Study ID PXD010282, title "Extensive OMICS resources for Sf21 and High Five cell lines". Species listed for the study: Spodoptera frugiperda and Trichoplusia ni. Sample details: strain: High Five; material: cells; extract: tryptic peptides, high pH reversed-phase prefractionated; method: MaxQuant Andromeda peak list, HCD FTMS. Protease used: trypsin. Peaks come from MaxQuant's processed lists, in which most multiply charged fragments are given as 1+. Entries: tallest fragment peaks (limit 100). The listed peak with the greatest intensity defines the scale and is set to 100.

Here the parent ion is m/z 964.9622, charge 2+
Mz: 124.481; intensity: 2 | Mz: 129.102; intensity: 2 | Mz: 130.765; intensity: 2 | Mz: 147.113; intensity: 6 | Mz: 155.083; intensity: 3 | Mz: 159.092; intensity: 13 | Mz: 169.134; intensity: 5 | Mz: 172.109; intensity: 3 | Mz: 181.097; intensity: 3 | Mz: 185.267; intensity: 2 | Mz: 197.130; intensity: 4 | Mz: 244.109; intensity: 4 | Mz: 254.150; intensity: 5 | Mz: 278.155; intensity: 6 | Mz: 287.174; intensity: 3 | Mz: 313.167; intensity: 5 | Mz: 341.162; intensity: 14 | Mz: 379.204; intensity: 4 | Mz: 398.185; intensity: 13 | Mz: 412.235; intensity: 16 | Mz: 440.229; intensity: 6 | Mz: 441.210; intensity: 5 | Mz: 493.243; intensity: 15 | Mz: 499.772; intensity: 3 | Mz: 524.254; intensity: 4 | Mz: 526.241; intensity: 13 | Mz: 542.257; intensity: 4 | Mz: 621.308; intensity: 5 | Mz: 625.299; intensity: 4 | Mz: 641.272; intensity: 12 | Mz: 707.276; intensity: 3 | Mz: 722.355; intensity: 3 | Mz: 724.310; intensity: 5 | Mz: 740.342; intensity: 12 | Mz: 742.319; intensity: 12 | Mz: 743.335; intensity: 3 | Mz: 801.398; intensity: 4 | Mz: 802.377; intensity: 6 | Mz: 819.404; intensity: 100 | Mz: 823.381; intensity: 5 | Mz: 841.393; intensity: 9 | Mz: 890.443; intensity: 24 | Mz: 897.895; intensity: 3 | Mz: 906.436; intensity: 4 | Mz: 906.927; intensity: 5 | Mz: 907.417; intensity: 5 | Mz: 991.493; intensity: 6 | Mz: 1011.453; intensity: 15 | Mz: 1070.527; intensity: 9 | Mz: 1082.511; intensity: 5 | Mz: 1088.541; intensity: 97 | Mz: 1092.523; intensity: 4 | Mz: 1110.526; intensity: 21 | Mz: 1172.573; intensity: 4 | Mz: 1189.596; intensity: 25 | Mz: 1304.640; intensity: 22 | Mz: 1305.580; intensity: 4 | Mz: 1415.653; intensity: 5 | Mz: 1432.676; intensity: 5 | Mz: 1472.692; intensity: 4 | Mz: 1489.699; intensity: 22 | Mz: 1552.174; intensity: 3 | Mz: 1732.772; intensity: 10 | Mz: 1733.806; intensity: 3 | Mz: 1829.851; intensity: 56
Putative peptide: VPGWGQDTPTAPTQNTMK [0.99]
Calculated mass: 1927.9098 Da
Explained intensity: 86%
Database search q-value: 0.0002
Fragment assignments: y1-18 = 129.102, y1 = 147.113, internal PG = 155.083, immonium W = 159.092, a2 = 169.134, b2 = 197.130, internal GW = 244.109, b3 = 254.150, y2 = 278.155, internal PGW = 341.162, y3 = 379.204, internal PGWG = 398.185, a4 = 412.235, b4 = 440.229, internal PTQN = 441.210, y4 = 493.243, internal PGWGQ = 526.241, internal PTQNT = 542.257, y5 = 621.308, internal PGWGQD = 641.272, y6 = 722.355, b7 = 740.342, y7-18 = 801.398, y7-17 = 802.377, y7 = 819.404, b8-18 = 823.381, b8 = 841.393, y8 = 890.443, y17-18(2+) = 906.436, y17-17(2+) = 906.927, y9 = 991.493, y10-18 = 1070.527, y10 = 1088.541, b11-18 = 1092.523, b11 = 1110.526, y11-17 = 1172.573, y11 = 1189.596, y12 = 1304.640, y13-17 = 1415.653, y13 = 1432.676, y14-17 = 1472.692, y14 = 1489.699, y17 = 1829.851